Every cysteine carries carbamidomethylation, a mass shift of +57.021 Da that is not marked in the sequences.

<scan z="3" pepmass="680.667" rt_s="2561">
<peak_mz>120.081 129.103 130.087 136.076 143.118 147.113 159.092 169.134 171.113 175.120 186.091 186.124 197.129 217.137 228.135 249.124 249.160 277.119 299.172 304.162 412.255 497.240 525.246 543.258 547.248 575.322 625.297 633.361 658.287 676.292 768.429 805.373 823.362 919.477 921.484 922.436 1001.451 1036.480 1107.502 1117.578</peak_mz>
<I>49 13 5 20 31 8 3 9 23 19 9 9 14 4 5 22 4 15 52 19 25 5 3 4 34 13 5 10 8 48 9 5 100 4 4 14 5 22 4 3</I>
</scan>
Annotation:
y1 175.120
y2 304.162
y4 547.248
y5 676.292
y6 823.362
y7 922.436
y8 1036.480
y9 1107.502
b2 171.113
b3 299.172
b4 412.255
b5 575.322
b10 1117.578
y5-H2O 658.287
y13-H2O++ 805.373
a2 143.118
int VQ 228.135
int FE-CO 249.124
int FE 277.119
Imm-F 120.081
Imm-Y 136.076
Potential peptides: {"AVQLYQQTANVFENEER selected as M+1": "probable"}
Modified residues: none; Chemical formula: C88H135N25O31; Calculated mass: 2037.9756 Da; Share of listed intensity explained: 81%; Bond coverage: 12 of 16; Protein's organism: Homo sapiens; Precursor neutral mass: 2038.979 Da (M+1 peak)

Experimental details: The sample under study is from Homo sapiens. Proteins were subjected to digestion with trypsin. Fragmentation = HCD.